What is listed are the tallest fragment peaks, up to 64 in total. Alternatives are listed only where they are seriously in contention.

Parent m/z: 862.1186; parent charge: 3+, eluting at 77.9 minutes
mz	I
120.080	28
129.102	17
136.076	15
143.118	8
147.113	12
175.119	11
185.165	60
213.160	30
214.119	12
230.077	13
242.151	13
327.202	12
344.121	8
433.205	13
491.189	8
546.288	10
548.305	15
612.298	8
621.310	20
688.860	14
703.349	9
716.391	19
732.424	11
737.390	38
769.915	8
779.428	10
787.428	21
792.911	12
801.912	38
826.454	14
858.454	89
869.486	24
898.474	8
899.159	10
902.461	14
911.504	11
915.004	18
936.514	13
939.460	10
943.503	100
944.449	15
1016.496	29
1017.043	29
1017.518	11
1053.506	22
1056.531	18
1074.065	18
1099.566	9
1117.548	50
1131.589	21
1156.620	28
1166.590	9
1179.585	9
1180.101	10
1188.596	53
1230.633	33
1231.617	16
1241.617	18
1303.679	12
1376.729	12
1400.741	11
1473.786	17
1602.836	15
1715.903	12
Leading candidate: IQGPDTSPFLQGIITNDAGLLEER
Confidence in the match: 90%
Elemental formula: C113H182N30O39 | Theoretical neutral mass: 2583.3180 Da | Mass error: +6.2 ppm | Explained intensity: 32% | Bond coverage: 15 of 23 | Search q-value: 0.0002 | Residues whose order the peaks leave open: I1-Q2, G3-T6, P8-L10, G19-L20
Fragment annotation: 120.080 imm(F) | 175.119 y1 | 242.151 b2 | 433.205 y3 | 546.288 y4 | 612.298 b6 | 716.391 y6 | 787.428 y7 | 902.461 y8 | 943.503 y17++ | 1016.496 y9 | 1056.531 b10 | 1117.548 y10 | 1166.590 b11-H2O | 1230.633 y11 | 1241.617 b12 | 1400.741 y13
Probable second peptide in the scan: GGVIVNTASLAGLGPLLNC[Carbamidomethyl]PVYTATK, 3+, precursor 862.81. Ions: 147.113 y1 | 214.119 b3 | 327.202 b4 | 779.428 y7 | 939.460 y8 | 1053.506 y9 | 1376.729 y12

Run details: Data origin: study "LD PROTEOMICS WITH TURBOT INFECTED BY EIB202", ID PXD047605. Sample organism: Scophthalmus maximus. Recorded for this sample: material: liver lipid droplets; time: 48 hours post-injection; treatment: PBS injection (control). Enzyme: trypsin. Recorded with HCD fragmentation (instrument: Q Exactive HF).